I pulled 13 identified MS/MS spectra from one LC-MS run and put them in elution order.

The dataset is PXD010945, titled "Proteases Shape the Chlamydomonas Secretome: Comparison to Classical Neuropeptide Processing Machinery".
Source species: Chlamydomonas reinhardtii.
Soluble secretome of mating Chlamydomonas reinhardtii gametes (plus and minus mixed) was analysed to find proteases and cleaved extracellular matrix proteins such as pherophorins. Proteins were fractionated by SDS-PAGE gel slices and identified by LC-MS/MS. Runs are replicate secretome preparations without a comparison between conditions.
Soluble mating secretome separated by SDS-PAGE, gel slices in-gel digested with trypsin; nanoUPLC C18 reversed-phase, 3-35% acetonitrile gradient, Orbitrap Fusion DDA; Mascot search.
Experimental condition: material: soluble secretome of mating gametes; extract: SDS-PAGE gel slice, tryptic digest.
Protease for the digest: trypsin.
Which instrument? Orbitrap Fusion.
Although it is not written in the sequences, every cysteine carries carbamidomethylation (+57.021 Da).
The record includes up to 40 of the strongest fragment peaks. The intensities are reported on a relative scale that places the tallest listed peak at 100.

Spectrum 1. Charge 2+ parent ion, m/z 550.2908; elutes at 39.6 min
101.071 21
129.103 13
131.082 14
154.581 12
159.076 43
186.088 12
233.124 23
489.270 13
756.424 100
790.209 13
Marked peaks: y7 (756.424), b2 (159.076), Q immonium (101.071), a2 (131.082), y4 (489.270), y1-H2O (129.103), internal GQ (186.088)
Best hit: ASGQPAVDLNK - 0.90
Theoretical neutral mass: 1098.5669 Da | Precursor error: +0.1 ppm | Stretches of unproven order: A1-S2, G3-Q4, P5-V7, D8-K11

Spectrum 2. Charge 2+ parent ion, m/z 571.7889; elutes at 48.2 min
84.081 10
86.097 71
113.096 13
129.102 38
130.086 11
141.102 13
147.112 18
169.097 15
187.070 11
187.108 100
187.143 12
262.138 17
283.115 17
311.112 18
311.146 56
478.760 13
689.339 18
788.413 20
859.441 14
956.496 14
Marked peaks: y1-H2O (129.102), y7 (788.413), y6 (689.339), y1 (147.112), y2 (262.138), y9 (956.496), y8 (859.441), y9++ (478.760), b2 (187.070), y1-NH3 (130.086), K-NH3 immonium (84.081)
Best hit: ADPAVNVVDDK - 0.99
Theoretical neutral mass: 1141.5615 Da | Precursor error: +1.5 ppm | Stretches of unproven order: A1-D2, N6-D9

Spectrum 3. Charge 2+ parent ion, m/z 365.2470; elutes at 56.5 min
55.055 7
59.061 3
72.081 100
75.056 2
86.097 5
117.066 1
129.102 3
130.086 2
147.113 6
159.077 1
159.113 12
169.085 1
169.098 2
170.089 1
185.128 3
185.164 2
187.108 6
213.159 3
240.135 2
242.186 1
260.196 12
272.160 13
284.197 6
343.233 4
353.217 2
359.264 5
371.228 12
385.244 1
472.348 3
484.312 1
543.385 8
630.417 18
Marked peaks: V immonium (72.081), y6 (630.417), internal SAL (272.160), y2 (260.196), b4 (371.228), a2 (159.113), y5 (543.385), internal ALV (284.197), y1 (147.113), b2 (187.108), L/I immonium (86.097), y3 (359.264), a4 (343.233), y1-H2O (129.102), internal AL (185.128), y4 (472.348), internal LV (213.159), b4-H2O (353.217), b2-H2O (169.098), b3-H2O (240.135), internal LV-CO (185.164), y1-NH3 (130.086), internal SA (159.077), y2-H2O (242.186)
Best hit: VSALVIK - 0.99
Theoretical neutral mass: 728.4796 Da | Precursor error: -0.2 ppm | Stretches of unproven order: none

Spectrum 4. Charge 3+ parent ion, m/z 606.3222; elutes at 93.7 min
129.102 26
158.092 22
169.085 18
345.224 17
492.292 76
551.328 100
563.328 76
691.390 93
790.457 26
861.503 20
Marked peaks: y6 (691.390), y4 (492.292), y5 (563.328), y7 (790.457), y1-NH3 (158.092), y3 (345.224)
Best hit: LKDPEANTSAVQAFLGR - 0.90
Theoretical neutral mass: 1815.9479 Da | Precursor error: -1.7 ppm | Stretches of unproven order: L1-A10, L15-R17

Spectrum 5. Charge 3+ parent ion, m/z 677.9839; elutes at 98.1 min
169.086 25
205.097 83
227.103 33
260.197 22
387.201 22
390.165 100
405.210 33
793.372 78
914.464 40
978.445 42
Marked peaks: internal PEY (390.165), b2 (205.097), y6 (793.372), y8 (978.445), internal PE (227.103), b4 (405.210), y2 (260.197), b4-H2O (387.201)
Best hit: FGVTPEYIM(ox)NAEQM(ox)EIK - 0.90
Theoretical neutral mass: 2030.9329 Da | Precursor error: -1.5 ppm | Stretches of unproven order: F1-G2, V3-T4, P5-M9, N10-A11, E12-E15, I16-K17

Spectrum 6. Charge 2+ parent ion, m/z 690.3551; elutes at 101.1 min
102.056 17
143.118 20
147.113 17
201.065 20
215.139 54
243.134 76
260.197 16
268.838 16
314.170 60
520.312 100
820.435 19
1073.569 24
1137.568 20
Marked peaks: y4 (520.312), b2 (243.134), b3 (314.170), a2 (215.139), y9 (1137.568), y6 (820.435), E immonium (102.056), y1 (147.113), y2 (260.197)
Best hit: LEAVM(ox)NWPYLK - 0.99
Theoretical neutral mass: 1378.6955 Da | Precursor error: +0.1 ppm | Stretches of unproven order: L1-E2, V4-M5, N6-W7, P8-Y9

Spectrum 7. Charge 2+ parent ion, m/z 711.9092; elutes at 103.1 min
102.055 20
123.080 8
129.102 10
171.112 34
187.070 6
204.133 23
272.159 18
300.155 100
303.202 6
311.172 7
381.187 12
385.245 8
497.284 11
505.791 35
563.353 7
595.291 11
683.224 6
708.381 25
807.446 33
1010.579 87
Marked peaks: b3 (300.155), y9 (1010.579), y9++ (505.791), b2 (171.112), internal PNVHFL (708.381), y2 (204.133), E immonium (102.055), a3 (272.159), internal VHFL (497.284), y1-H2O (129.102), y5 (563.353), internal PNV (311.172), internal GE (187.070), y3 (303.202)
Best hit: LGEIPNVHFLVGK - 0.99
Theoretical neutral mass: 1421.8031 Da | Precursor error: +0.5 ppm | Stretches of unproven order: L1-G2, P5-H8, F9-L10, G12-K13

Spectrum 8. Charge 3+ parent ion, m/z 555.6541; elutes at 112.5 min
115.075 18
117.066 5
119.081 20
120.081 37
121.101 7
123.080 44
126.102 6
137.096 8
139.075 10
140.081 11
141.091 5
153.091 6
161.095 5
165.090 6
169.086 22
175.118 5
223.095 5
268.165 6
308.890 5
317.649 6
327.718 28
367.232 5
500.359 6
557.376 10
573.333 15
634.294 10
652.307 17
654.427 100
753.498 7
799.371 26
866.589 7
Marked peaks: y6 (654.427), F immonium (120.081), y6++ (327.718), b7 (799.371), b6 (652.307), y5 (557.376), b6-H2O (634.294), y7 (753.498), y8 (866.589), internal PGL (268.165), b6-H2O++ (317.649), y4 (500.359), internal LVPG (367.232), y1 (175.118)
Best hit: HEVGQTFLVPGLVIR - 0.99
Theoretical neutral mass: 1663.9410 Da | Precursor error: -0.3 ppm | Stretches of unproven order: H1-T6, L12-I14

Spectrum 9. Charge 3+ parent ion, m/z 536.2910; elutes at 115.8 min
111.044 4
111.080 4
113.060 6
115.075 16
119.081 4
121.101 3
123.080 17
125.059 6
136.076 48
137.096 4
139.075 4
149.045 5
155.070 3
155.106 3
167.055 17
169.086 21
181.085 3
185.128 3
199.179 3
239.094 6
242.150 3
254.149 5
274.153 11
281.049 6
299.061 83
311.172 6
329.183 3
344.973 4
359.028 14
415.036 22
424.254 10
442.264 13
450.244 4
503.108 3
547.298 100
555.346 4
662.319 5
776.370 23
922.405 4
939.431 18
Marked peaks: y4 (547.298), Y immonium (136.076), y6 (776.370), y7 (939.431), b5 (442.264), y4++ (274.153), b5-H2O (424.254), y5 (662.319), b3-H2O (254.149), b6 (555.346), y3 (450.244), y7-NH3 (922.405), internal SAVA (329.183), internal AVA (242.150), internal AL (185.128)
Best hit: LSAVALLYNDPQFR - 0.99
Theoretical neutral mass: 1605.8515 Da | Precursor error: -0.2 ppm | Stretches of unproven order: L1-A5, Q12-R14

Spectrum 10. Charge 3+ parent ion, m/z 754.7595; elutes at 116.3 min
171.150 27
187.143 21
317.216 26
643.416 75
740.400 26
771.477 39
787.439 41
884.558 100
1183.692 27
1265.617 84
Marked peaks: y9 (884.558), b13 (1265.617), y7 (643.416), y8 (771.477), y12 (1183.692), a2 (171.150), y3 (317.216), b7 (740.400)
Best hit: VVGAHYLGPNAGEIIQGVAVAVK - 0.90
Theoretical neutral mass: 2261.2532 Da | Precursor error: +1.5 ppm | Stretches of unproven order: V1-L7, G8-A11, G12-E13, G17-V20, A21-K23

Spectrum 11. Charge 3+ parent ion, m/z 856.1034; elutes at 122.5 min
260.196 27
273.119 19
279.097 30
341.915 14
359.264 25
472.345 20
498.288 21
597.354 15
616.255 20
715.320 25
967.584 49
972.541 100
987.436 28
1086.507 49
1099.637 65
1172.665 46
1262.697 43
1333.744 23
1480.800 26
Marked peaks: y10 (1099.637), b11 (1086.507), y9-NH3 (967.584), y11 (1262.697), internal YD (279.097), b10 (987.436), y2 (260.196), y13 (1480.800), y3 (359.264), b7 (715.320), y12 (1333.744), internal PSSLL (498.288), y4 (472.345), b6 (616.255), internal SGQ (273.119)
Best hit: TAQGEEVSGQVFAYDQPSSLLVLK - 0.90
Theoretical neutral mass: 2565.2962 Da | Precursor error: -3.1 ppm | Stretches of unproven order: T1-E6, S8-Q10, D15-L20, L23-K24

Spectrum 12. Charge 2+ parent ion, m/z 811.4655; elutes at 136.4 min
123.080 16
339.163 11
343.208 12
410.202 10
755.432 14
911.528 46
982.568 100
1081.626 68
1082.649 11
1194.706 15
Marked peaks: y10 (982.568), y11 (1081.626), y9 (911.528), y12 (1194.706), y7 (755.432), y3 (343.208), b4-H2O (339.163), b5-H2O (410.202)
Best hit: EGLGALVAGVVDVVPAR - 0.90
Theoretical neutral mass: 1620.9199 Da | Precursor error: -2.1 ppm | Stretches of unproven order: E1-A5, G9-V10, V11-V14, P15-R17

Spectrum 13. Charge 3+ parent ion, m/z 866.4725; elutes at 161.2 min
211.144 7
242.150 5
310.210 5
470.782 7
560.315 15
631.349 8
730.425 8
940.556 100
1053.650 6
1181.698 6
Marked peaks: y9 (940.556), y5 (560.315), y7 (730.425), y6 (631.349), internal IP (211.144), y9++ (470.782), y10 (1053.650), y11 (1181.698), internal LQ (242.150)
Best hit: TSIEDLDELSSLLQIPLVAGTINR - 0.90
Theoretical neutral mass: 2596.3960 Da | Precursor error: -0.1 ppm | Stretches of unproven order: T1-L13, P16-L17, G20-R24